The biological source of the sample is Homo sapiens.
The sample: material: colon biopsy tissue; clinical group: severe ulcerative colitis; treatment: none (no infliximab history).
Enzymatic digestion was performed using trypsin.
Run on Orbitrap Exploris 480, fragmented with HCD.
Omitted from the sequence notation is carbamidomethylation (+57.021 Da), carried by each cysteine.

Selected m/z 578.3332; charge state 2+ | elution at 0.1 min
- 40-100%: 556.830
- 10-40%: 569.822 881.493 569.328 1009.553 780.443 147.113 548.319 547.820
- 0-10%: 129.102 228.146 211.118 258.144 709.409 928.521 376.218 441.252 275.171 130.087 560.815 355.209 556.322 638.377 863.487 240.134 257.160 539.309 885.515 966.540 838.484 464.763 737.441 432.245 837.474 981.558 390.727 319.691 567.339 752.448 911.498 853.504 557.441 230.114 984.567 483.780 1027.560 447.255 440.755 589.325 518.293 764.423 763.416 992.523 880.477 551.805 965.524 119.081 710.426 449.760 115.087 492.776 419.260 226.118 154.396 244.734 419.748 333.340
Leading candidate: ARPAK(+43.01)AAATQK - 90%
Modified residues: carbamylation on K5 | Formula: C48H86N18O15 | Calculated monoisotopic mass: 1154.6520 Da | Bond coverage: 7 of 10 | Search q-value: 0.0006 | Taxon: Homo sapiens | Precursor neutral mass: 1154.652 Da | Order not shown by the fragments: A1-R2, P3-K5
Labelled peaks:
y1-H2O	129.102
y1-NH3	130.087
y1	147.113
b2-NH3	211.118
b2	228.146
internal TQ	230.114
y2-H2O	257.160
y2-NH3	258.144
y2	275.171
b6 2+	319.691
b7 2+	355.209
y3	376.218
b8 2+	390.727
b9-H2O 2+	432.245
b9 2+	441.252
y4	447.255
y9 2+	464.763
y5	518.293
b5	567.339
p-H2O 2+	569.328
p-NH3 2+	569.822
y6	589.325
b6	638.377
b7	709.409
a8	752.448
b8-NH3	763.416
b8	780.443
a9	853.504
b9-H2O	863.487
b9	881.493
y9-NH3	911.498
y9	928.521
a10	981.558
b10-NH3	992.523
b10	1009.553